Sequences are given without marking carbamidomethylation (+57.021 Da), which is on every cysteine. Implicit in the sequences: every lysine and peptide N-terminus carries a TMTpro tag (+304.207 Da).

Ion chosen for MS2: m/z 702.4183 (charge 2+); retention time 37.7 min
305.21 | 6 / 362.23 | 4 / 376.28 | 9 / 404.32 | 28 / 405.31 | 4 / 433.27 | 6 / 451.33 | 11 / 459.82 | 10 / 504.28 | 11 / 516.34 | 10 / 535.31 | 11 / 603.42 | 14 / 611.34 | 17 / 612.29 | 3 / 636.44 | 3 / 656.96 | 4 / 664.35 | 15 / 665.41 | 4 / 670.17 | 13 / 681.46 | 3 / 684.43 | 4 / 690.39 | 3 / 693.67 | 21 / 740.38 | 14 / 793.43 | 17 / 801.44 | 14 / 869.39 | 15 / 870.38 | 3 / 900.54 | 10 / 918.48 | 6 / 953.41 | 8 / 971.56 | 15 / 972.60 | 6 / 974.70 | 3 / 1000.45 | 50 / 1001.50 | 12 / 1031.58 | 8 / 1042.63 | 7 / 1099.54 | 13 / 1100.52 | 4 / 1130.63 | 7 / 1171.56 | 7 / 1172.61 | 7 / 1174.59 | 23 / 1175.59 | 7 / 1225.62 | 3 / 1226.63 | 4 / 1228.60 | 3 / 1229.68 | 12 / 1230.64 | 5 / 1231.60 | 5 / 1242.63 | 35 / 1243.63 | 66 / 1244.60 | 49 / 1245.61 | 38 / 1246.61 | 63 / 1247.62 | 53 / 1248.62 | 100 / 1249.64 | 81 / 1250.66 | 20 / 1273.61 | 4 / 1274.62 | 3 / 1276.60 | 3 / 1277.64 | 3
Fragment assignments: y7 at 801.44, y8 at 900.54, y9 at 971.56, y10 at 1042.63, b1 at 362.23, b2 at 433.27, b3 at 504.28, b4 at 603.42, b5 at 690.39, b7 at 918.48, b8 at 1031.58, b9 at 1130.63, b10 at 1229.68, parent-H2O^2 at 693.67, y9+i at 972.60, b10+i at 1230.64
Sequences that fit:
- GAAVSNNIVVR | fairly high
PTMs: only the fixed ones; Formula: C54[13C]7H107N17[15N]2O18; Theoretical neutral mass: 1402.8217 Da; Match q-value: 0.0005

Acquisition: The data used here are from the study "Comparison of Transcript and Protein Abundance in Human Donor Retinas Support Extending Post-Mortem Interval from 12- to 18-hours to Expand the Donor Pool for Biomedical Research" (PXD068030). The biological material was derived from Homo sapiens. Conditions of this sample: material: retina (macular punch inferior to fovea); mixed in multiplex: post-mortem interval 12 h and 18 h, 7 donors; fraction: high pH fraction 22% acetonitrile. Proteolysis: trypsin. Acquired on Orbitrap Eclipse with CID. Fragment m/z values are accurate only to about 0.5.